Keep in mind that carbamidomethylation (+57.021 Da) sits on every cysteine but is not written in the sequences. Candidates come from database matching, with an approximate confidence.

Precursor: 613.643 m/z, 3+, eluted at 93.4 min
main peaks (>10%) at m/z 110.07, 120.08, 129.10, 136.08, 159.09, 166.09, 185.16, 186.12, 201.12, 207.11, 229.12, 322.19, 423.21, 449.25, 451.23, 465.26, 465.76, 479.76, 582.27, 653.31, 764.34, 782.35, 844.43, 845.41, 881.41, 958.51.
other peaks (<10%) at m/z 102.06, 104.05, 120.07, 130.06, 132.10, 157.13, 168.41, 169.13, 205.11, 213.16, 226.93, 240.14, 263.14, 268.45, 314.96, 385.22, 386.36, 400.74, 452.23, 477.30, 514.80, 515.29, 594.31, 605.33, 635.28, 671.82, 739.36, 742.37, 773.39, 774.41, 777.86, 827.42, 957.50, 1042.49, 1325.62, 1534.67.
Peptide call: GKVKEGMN(+0.98)IVEAMERF
Conf.: strong, 90%
PTMs: deamidation on N8
Chemical formula: C79H131N21O25S2
Matched intensity: 54%
Bonds covered: 10 of 15
Order taken from the database: G1-K2, K4-N8
Marked peaks:
102.06 → immonium E
104.05 → immonium M
120.08 → immonium F
166.09 → y1+
185.16 → int(IV-CO)
186.12 → b2+
201.12 → int(N(+0.98)I-CO)
213.16 → int(IV)
229.12 → int(N(+0.98)I)
322.19 → y2+
423.21 → b8++
451.23 → y3+
479.76 → b9++
582.27 → y4+
653.31 → y5+
764.34 → y6-H2O+
777.86 → y13++
782.35 → y6+
845.41 → b8+
881.41 → y7+
958.51 → b9+

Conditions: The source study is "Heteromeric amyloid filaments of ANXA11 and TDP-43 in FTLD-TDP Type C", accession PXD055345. The sample under study is from Homo sapiens. Proteins were digested with chymotrypsin. Fragmentation by HCD; spectra measured on Q Exactive Plus.